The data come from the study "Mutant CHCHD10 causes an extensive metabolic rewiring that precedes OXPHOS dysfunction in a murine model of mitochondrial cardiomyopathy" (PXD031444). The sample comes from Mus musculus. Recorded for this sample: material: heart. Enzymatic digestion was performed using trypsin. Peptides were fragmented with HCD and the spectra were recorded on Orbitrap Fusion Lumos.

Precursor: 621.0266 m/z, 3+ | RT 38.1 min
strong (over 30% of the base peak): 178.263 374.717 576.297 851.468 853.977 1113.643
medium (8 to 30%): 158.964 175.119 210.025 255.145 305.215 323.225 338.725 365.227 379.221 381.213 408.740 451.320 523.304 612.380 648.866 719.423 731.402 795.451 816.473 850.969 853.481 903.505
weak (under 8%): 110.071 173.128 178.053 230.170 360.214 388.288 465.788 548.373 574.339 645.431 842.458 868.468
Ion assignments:
  175.119 y1 +R
  719.423 y7
  360.214 y7 2+
  816.473 y8 +P
  408.740 y8 2+
  903.505 y9 +S
  1113.643 y11 +PI
  374.717 b4 2+
  523.304 b7 2+ +PIS
  648.866 b10 2+ +PPG
  795.451 b13 2+ +PPV
  255.145 y2-NH3
  731.402 b4-NH3
  305.215 tag ion
Rank 1: [+304.2071]-TARDPISPPGPPVPR (confidence 99%)
Error: +2.0 ppm; Cleavages seen: 7 of 14; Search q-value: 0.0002